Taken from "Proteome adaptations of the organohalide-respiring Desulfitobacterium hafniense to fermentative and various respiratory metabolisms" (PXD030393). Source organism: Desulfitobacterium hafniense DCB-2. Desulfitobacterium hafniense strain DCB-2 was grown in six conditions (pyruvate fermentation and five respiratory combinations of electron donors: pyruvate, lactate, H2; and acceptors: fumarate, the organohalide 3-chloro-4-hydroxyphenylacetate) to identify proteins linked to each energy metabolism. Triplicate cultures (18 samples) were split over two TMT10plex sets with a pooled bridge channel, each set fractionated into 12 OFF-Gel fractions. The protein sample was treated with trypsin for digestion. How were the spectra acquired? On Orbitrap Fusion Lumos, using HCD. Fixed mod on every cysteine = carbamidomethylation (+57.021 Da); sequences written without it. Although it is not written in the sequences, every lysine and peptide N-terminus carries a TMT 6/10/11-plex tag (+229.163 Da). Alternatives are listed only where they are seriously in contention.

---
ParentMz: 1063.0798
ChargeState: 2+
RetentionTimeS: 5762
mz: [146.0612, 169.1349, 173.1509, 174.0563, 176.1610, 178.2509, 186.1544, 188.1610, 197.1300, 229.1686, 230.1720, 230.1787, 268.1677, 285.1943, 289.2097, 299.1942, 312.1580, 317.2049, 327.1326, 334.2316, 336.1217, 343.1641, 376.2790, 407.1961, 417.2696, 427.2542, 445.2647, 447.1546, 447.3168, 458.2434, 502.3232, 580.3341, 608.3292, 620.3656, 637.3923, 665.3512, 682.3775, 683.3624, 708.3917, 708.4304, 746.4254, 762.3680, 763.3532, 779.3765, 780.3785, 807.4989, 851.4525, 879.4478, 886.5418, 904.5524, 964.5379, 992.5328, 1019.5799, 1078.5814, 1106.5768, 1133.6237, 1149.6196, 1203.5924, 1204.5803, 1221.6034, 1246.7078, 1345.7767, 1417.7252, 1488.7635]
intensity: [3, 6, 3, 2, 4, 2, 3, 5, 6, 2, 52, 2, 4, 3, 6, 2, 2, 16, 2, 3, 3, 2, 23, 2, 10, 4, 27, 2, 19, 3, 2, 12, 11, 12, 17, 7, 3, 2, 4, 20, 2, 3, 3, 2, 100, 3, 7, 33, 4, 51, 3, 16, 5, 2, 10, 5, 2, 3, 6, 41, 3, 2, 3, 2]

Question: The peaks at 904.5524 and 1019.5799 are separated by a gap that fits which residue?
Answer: The gap equals 115.0275 and corresponds to aspartate (D), which has a residue mass of 115.0269.

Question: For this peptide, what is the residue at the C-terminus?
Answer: That is lysine (K).

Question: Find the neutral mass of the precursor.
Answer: The calculation (m/z − 1.00728) × 2 returns 2124.145 Da.

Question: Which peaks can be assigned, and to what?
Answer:
y1	376.2790
y2	447.3168
y3	637.3923
y4	708.4304
y5	807.4989
y6	904.5524
y7	1019.5799
y8	1133.6237
y9	1246.7078
y10	1345.7767
b1	317.2049
b2	445.2647
b3	608.3292
b4	665.3512
b5	780.3785
b6	879.4478
b7	992.5328
b8	1106.5768
b9	1221.6034
b11	1417.7252
b12	1488.7635
y3-NH3	620.3656
b2-H2O	427.2542
b5-H2O	762.3680
b5-NH3	763.3532
b9-H2O	1203.5924
b9-NH3	1204.5803
a1	289.2097
a2	417.2696
a3	580.3341
a6	851.4525
a7	964.5379
a8	1078.5814
int(PV-CO)	169.1349
int(PV)	197.1300
int(PVA)	268.1677
int(DPV)	312.1580
int(NDP)	327.1326
int(YGD)	336.1217
int(IND)	343.1641
int(PVAW(+3.99))	458.2434
whole tag	230.1720

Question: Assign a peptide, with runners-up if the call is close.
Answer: SQYGDVINDPVAW(+3.99)AK 90%